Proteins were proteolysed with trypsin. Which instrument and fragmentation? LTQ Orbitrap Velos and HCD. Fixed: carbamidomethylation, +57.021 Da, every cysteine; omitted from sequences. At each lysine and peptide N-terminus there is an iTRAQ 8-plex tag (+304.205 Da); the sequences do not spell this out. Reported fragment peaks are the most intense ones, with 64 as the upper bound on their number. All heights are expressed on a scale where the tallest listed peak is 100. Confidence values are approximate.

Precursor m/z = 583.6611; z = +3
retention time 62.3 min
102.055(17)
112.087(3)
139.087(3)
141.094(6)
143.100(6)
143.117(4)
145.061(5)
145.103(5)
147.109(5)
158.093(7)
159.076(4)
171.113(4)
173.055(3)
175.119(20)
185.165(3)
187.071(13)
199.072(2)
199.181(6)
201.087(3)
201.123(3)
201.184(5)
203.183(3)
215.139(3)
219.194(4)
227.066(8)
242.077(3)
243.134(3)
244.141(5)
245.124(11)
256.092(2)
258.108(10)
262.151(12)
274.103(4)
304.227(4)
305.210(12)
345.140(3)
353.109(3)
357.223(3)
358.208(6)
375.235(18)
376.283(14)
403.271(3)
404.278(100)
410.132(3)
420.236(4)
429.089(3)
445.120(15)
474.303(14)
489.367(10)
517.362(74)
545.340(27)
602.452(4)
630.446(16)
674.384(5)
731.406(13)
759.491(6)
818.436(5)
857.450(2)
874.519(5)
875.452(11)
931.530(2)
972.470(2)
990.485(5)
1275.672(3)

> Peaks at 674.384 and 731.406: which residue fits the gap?
Spacing 57.022 -> glycine (G), residue mass 57.021.

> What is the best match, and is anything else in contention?
VLIEDGSGEAVLSR (prob. 0.99)

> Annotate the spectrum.
E immonium	102.055
R-NH3 immonium	112.087
int AV-CO	143.117
int GS	145.061
y1-NH3	158.093
int GE-CO	159.076
int AV	171.113
int DG	173.055
y1	175.119
int GE	187.071
int EA	201.087
int LS	201.123
int IE-CO	215.139
int IE	243.134
y2-H2O	244.141
y2-NH3	245.124
int SGE-H2O	256.092
int GEA	258.108
y2	262.151
int SGE	274.103
tag ion	305.210
int SGEA	345.140
y3-H2O	357.223
y3-NH3	358.208
y3	375.235
a1	376.283
b1	404.278
y4	474.303
a2	489.367
b2	517.362
y5	545.340
a3	602.452
b3	630.446
y6	674.384
y7	731.406
b4	759.491
y8	818.436
y9-H2O	857.450
b5	874.519
y9	875.452
b6	931.530
y10-H2O	972.470
y10	990.485
b10	1275.672

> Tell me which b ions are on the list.
b1, b2, b3, b4, b5, b6 and b10.

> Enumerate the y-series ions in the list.
y1, y2, y3, y4, y5, y6, y7, y8, y9 and y10.